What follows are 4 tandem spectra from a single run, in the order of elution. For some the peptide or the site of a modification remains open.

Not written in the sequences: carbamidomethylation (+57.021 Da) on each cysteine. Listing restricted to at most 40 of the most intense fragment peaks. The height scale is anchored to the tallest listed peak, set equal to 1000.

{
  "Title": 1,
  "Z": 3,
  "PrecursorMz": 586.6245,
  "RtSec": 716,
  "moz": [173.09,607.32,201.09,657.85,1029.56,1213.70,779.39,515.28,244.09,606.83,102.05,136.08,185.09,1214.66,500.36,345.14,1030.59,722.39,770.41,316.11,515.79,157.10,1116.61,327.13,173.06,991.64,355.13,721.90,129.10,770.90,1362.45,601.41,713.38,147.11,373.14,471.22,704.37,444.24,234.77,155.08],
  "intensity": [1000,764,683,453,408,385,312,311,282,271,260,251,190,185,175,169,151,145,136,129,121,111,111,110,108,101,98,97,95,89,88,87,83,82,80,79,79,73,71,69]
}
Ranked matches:
* AEDGATPSPSN(deam)ETPKKK (confident, 99%)
Peak assignments: 147.11 is y1, 500.36 is y4, 601.41 is y5, 1029.56 is y9, 515.28 is y9^2+, 607.32 is y11^2+, 657.85 is y12^2+, 779.39 is y15^2+, 201.09 is b2, 316.11 is b3, 373.14 is b4, 129.10 is y1-H2O, 355.13 is b4-H2O, 173.09 is a2, 345.14 is a4, 157.10 is int PS-CO, 173.06 is int DG, 185.09 is int PS, 244.09 is int DGA, 102.05 is immonium E

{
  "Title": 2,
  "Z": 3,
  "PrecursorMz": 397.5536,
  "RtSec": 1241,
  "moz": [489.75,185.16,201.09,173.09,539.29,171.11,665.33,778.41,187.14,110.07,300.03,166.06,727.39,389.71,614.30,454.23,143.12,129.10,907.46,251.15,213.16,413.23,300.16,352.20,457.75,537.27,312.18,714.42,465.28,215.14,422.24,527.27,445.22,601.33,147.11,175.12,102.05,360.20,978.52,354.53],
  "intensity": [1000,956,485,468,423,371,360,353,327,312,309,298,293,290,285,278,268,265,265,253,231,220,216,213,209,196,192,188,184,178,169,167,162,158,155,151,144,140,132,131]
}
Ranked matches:
* IVAELQDKM(ox)K (confident, 99%)
Peak assignments: 147.11 is y1, 422.24 is y3, 537.27 is y4, 665.33 is y5, 778.41 is y6, 389.71 is y6^2+, 907.46 is y7, 454.23 is y7^2+, 489.75 is y8^2+, 539.29 is y9^2+, 213.16 is b2, 129.10 is y1-H2O, 601.33 is y5-CH4SO, 714.42 is y6-CH4SO, 445.22 is y7-H2O^2+, 457.75 is y8-CH4SO^2+, 185.16 is a2, 143.12 is int VA-CO, 171.11 is int VA, 173.09 is int AE-CO, 201.09 is int AE, 300.16 is int VAE, 102.05 is immonium E

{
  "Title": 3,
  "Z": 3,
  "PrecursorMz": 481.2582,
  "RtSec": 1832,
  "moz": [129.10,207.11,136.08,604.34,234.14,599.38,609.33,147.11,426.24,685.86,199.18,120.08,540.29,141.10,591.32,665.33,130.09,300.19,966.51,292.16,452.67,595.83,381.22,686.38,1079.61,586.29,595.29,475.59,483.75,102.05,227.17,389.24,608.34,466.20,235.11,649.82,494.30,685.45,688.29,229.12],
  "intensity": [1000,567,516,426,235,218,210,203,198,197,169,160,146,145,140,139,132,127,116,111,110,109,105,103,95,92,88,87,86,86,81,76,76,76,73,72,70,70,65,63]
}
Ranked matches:
* AYKLDNKDLFSK (confident, 99%)
Peak assignments: 147.11 is y1, 234.14 is y2, 381.22 is y3, 494.30 is y4, 609.33 is y5, 426.24 is y7^2+, 483.75 is y8^2+, 540.29 is y9^2+, 604.34 is y10^2+, 685.86 is y11^2+, 235.11 is b2, 591.32 is b5, 129.10 is y1-H2O, 130.09 is y1-NH3, 595.83 is y10-NH3^2+, 207.11 is a2, 475.59 is p-NH3^3+, 229.12 is int LD, 292.16 is int YK, 120.08 is immonium F, 136.08 is immonium Y

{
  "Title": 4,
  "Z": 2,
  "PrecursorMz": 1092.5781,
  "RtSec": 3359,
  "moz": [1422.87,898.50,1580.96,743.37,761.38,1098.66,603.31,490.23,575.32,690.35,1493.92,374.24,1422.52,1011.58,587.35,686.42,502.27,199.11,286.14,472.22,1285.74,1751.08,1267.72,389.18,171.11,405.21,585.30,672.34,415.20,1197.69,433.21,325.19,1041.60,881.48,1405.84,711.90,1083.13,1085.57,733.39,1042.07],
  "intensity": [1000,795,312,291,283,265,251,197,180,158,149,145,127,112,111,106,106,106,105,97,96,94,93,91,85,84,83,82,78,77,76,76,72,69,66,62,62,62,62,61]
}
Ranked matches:
* TPSFGISAPQVSIPDVNVNLK selected as M+1 (leaning, 80%)
* TPSFGISAPQ(deam)VSIPDVNVNLK (doubtful, 5%)
Either deamidation, or the instrument picked a heavier isotope.
Peak assignments, assuming the first: 374.24 is y3, 587.35 is y5, 686.42 is y6, 898.50 is y8, 1011.58 is y9, 1197.69 is y11, 711.90 is y13^2+, 199.11 is b2, 286.14 is b3, 433.21 is b4, 490.23 is b5, 603.31 is b6, 690.35 is b7, 761.38 is b8, 1085.57 is b11, 881.48 is y8-NH3, 415.20 is b4-H2O, 472.22 is b5-H2O, 585.30 is b6-H2O, 672.34 is b7-H2O, 743.37 is b8-H2O, 171.11 is a2, 405.21 is a4, 575.32 is a6, 733.39 is a8, 325.19 is int PQV, 389.18 is int PSFG, 502.27 is int PSFGI

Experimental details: The sample under study is from Homo sapiens. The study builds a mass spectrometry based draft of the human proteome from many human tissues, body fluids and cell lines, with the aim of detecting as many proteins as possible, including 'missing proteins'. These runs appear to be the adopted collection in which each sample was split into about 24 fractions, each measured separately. Cleaved with trypsin. Which fragmentation method? HCD.